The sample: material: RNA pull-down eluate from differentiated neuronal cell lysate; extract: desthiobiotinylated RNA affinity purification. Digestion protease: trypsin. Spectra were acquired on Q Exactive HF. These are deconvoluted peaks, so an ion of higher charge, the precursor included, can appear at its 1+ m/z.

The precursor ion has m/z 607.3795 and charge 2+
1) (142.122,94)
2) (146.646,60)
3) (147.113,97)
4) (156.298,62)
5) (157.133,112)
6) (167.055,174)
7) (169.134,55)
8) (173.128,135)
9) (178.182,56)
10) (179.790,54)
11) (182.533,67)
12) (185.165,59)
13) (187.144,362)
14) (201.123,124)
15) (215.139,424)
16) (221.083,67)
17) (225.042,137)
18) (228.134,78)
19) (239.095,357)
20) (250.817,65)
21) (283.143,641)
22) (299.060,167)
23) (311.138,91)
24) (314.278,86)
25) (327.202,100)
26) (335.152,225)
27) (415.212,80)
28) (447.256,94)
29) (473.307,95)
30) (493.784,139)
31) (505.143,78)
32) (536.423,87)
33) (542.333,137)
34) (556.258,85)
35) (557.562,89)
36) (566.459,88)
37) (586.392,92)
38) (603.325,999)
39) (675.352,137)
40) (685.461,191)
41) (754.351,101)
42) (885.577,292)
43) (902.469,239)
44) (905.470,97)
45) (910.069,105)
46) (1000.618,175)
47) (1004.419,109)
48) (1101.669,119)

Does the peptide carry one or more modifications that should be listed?
No modifications to list.

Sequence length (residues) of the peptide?
It contains 11 residues.

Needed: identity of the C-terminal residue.
Lysine, K.

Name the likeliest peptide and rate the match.
ITNSLVLNVIK (secure)

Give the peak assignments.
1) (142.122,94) [unknown]
2) (146.646,60) [unknown]
3) (147.113,97) [y1]
4) (156.298,62) [unknown]
5) (157.133,112) [unknown]
6) (167.055,174) [unknown]
7) (169.134,55) [unknown]
8) (173.128,135) [unknown]
9) (178.182,56) [unknown]
10) (179.790,54) [unknown]
11) (182.533,67) [unknown]
12) (185.165,59) [unknown]
13) (187.144,362) [a2]
14) (201.123,124) [unknown]
15) (215.139,424) [b2]
16) (221.083,67) [unknown]
17) (225.042,137) [unknown]
18) (228.134,78) [unknown]
19) (239.095,357) [unknown]
20) (250.817,65) [unknown]
21) (283.143,641) [unknown]
22) (299.060,167) [unknown]
23) (311.138,91) [unknown]
24) (314.278,86) [unknown]
25) (327.202,100) [internal VLN]
26) (335.152,225) [unknown]
27) (415.212,80) [unknown]
28) (447.256,94) [unknown]
29) (473.307,95) [y4]
30) (493.784,139) [unknown]
31) (505.143,78) [unknown]
32) (536.423,87) [unknown]
33) (542.333,137) [unknown]
34) (556.258,85) [unknown]
35) (557.562,89) [unknown]
36) (566.459,88) [unknown]
37) (586.392,92) [y5]
38) (603.325,999) [unknown]
39) (675.352,137) [unknown]
40) (685.461,191) [y6]
41) (754.351,101) [unknown]
42) (885.577,292) [y8]
43) (902.469,239) [unknown]
44) (905.470,97) [unknown]
45) (910.069,105) [unknown]
46) (1000.618,175) [unknown]
47) (1004.419,109) [unknown]
48) (1101.669,119) [unknown]

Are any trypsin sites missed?
None present.

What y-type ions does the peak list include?
y1, y4, y5, y6 and y8.

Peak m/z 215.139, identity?
The peak at m/z 215.139 is the ion b2, which here means the first 2 residues (IT), charge 1+.

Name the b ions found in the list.
b2.